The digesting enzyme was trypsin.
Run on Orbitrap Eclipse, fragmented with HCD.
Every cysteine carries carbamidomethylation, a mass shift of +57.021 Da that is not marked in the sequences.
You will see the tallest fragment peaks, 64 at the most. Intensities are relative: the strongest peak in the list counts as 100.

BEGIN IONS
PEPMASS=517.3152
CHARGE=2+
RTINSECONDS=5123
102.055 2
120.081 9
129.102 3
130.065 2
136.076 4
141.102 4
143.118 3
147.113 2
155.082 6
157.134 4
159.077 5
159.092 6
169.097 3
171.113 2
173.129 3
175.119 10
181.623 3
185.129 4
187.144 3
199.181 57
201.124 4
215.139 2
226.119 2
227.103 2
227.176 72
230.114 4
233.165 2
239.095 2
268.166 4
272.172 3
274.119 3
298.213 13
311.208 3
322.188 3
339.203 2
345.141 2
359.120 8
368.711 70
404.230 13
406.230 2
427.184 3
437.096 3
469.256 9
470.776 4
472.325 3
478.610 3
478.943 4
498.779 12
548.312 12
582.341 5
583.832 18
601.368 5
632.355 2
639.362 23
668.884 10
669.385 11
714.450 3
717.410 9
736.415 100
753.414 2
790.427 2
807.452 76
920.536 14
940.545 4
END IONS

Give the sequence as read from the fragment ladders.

Precursor m/z = 517.3152, charge = 2+, neutral mass = 1032.616 Da.

y series, read from the C-terminus, starting from water plus a proton (19.018):
y1 175.119: +156.101 = R
y2 322.188: +147.069 = F
y3 469.256: +147.068 = F
y4 582.341: +113.085 = L/I
y5 639.362: +57.021 = G
y6 736.415: +97.053 = P
y7 807.452: +71.037 = A
y8 920.536: +113.084 = L/I
Final y -> MH+: 113.09 = L/I

b series read N-terminus first; origin at a proton (1.007):
b2 227.176: +226.169 = a mass that would fit L/I + L/I
b3 298.213: +71.037 = A

ILAPGIFFR, calculated mass 1032.612 Da, is the peptide that was matched. The ladders do not distinguish L from I.

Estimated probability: 0.99
Annotated peaks: 175.12 is y1; 322.19 is y2; 469.26 is y3; 582.34 is y4; 639.36 is y5; 736.42 is y6; 368.71 is y6 2+; 807.45 is y7; 404.23 is y7 2+; 920.54 is y8; 227.18 is b2; 298.21 is b3; 790.43 is y7-NH3; 199.18 is a2; 141.10 is int AP-CO; 143.12 is int GI-CO; 155.08 is int PG; 157.13 is int LA-CO; 169.10 is int AP; 171.11 is int GI; 185.13 is int LA; 226.12 is int APG; 268.17 is int PGI; 339.20 is int LAPG; 120.08 is imm F